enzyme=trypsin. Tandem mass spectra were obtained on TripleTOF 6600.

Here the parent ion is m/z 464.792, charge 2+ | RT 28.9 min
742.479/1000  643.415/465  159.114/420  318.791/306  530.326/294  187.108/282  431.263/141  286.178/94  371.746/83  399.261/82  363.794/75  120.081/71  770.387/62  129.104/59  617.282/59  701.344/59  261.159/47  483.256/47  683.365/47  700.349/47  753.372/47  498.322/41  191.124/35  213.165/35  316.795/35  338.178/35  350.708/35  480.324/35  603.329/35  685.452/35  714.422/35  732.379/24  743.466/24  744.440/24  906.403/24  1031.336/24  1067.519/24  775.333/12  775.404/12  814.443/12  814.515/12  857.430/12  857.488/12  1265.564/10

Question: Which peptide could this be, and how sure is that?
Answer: SVVLVGIGGK
Confidence: high, 99%

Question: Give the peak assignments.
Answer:
| m/z | ion |
|---|---|
| 129.104 | y1-H2O |
| 159.114 | a2 |
| 187.108 | b2 |
| 261.159 | y3 |
| 286.178 | b3 |
| 371.746 | y8++ |
| 399.261 | b4 |
| 431.263 | y5 |
| 480.324 | b5-H2O |
| 498.322 | b5 |
| 530.326 | y6 |
| 643.415 | y7 |
| 742.479 | y8 |

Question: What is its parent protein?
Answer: Urease (CEY00_Acc08242, A0A2R6REF2), residues 208 to 217.

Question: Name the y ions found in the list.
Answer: y3, y5, y6, y7 and y8.